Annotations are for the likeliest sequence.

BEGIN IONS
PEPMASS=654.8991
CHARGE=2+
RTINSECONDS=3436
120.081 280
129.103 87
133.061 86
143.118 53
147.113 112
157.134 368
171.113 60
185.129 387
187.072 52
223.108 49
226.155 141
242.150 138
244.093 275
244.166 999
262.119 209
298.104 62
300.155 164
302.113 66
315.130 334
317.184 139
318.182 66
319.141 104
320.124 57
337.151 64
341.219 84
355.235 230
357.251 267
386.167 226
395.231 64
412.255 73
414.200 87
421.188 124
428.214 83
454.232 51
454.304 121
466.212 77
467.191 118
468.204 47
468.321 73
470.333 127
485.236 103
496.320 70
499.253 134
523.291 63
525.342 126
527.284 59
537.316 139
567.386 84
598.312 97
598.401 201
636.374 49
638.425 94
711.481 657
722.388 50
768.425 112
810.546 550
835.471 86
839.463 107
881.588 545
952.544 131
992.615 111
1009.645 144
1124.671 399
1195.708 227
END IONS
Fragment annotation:
y1: 147.113
y2: 244.166
y3: 357.251
y4: 470.333
y5: 598.401
y6: 711.481
y7: 810.546
y8: 881.588
y9: 1009.645
y10: 1124.671
y11: 1195.708
b2: 185.129
b3: 300.155
b4: 428.214
b5: 499.253
b8: 839.463
b9: 952.544
y1-H2O: 129.103
y2-H2O: 226.155
y9-NH3: 992.615
a2: 157.134
internal AV-CO: 143.118
internal AV: 171.113
internal AD: 187.072
internal LQ: 242.150
internal DQ: 244.093
internal ADQ: 315.130
internal VLQ: 341.219
internal LQL: 355.235
internal ADQA: 386.167
internal QAVL: 412.255
internal DQAV: 414.200
internal VLQL: 454.304
internal LQLL: 468.321
Possible identities:
1. IADQAVLQLLPK, very strong
Modified residues: none
Elemental formula: C60H105N15O17
Monoisotopic mass: 1307.7813 Da
Intensity explained: 73%
Measured neutral mass: 1307.784 Da

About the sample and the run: The sample material stems from Homo sapiens. The spectra were recorded with HCD fragmentation.